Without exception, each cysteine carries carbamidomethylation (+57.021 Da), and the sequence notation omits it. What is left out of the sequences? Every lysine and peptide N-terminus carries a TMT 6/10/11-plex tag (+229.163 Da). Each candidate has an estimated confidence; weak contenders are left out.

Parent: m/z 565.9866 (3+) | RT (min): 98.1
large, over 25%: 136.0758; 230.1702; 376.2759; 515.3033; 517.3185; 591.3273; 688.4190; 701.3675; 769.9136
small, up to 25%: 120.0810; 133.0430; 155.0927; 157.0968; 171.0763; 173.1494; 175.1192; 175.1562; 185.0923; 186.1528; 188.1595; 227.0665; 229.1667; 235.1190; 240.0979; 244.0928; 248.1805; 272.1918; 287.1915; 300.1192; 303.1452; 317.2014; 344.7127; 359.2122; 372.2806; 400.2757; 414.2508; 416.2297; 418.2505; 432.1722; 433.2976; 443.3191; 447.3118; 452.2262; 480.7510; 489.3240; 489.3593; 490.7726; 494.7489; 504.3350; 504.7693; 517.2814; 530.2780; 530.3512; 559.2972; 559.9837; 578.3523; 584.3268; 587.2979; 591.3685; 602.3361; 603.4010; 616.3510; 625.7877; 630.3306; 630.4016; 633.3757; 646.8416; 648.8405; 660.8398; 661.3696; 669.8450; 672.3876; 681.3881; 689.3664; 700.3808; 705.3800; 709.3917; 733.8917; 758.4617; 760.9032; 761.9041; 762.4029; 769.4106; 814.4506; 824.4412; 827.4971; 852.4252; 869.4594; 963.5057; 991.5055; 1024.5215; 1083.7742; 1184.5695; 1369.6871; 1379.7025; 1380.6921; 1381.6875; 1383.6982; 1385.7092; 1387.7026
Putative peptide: GIDSSYRPSQK (firm)
Modifications: only the fixed ones; Formula: C68[13C]8H124N18[15N]2O23; Theoretical neutral mass: 1694.9357 Da; Error: +1.3 ppm; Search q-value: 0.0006; Organism: Homo sapiens; Precursor neutral mass: 1694.938 Da; Residues whose order the peaks leave open: none
Fragment ions: 136.08 [immonium Y] | 230.17 [cleaved tag] | 287.19 [b1] | 344.71 [y4^2] | 372.28 [a2] | 376.28 [y1] | 400.28 [b2] | 414.25 [y5-17^2] | 504.34 [y2] | 504.77 [b7^2] | 515.30 [b3] | 559.98 [precursor-18^3] | 584.33 [b4-18] | 591.33 [y8^2] | 591.37 [y3] | 602.34 [b4] | 648.84 [y9^2] | 660.84 [b10^2] | 661.37 [a5] | 688.42 [y4] | 689.37 [b5] | 705.38 [y10^2] | 827.50 [y5-17] | 852.43 [b6] | 991.51 [b7-17]

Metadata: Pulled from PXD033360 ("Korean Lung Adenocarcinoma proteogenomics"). The analysed material came from Homo sapiens. The sample: material: lung tissue; clinical group: never-smoker lung adenocarcinoma without EGFR or ALK alteration; extract: tryptic peptides, high-pH reversed-phase fraction, global proteome; fraction: 22. Enzyme: trypsin. Setup: Q Exactive, HCD.